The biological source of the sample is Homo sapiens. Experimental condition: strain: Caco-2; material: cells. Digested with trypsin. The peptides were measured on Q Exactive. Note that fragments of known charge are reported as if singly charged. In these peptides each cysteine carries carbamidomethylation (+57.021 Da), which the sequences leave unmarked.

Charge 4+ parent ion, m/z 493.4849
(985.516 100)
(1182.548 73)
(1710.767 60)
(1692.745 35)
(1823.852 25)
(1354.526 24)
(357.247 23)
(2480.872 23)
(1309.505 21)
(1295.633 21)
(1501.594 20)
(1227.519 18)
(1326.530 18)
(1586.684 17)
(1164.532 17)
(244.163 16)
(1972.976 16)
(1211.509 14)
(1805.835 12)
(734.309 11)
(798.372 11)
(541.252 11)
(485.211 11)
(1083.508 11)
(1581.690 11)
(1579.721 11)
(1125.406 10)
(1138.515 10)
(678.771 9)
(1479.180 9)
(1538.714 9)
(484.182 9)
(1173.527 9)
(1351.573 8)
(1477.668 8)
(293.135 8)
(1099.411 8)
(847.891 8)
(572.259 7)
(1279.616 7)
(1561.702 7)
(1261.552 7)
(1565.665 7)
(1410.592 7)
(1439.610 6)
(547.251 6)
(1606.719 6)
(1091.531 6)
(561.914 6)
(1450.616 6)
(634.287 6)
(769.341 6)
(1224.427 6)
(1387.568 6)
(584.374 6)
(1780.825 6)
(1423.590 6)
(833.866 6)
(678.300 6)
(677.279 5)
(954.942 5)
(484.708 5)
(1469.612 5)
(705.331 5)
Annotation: 244.16 y2 | 357.25 y3 | 484.71 y8++ | 541.25 y9++ | 547.25 b5 | 584.37 y5 | 798.37 y14++ | 1164.53 y10-H2O | 1182.55 y10 | 1227.52 b11 | 1295.63 y11 | 1387.57 b12 | 1501.59 b13 | 1538.71 y13 | 1692.75 y15-H2O | 1710.77 y15 | 1805.84 y16-H2O | 1823.85 y16
Proposed sequence: FLDGNELTLADCNLLPK and a calcium ion in place of two protons (+37.947 Da), position not fixed by the fragments
Estimated confidence: 90%
From protein: Chloride intracellular channel protein 1 (CLIC1, O00299)
Location: 167-183
Species: Homo sapiens
Neutral mass: 1969.910 Da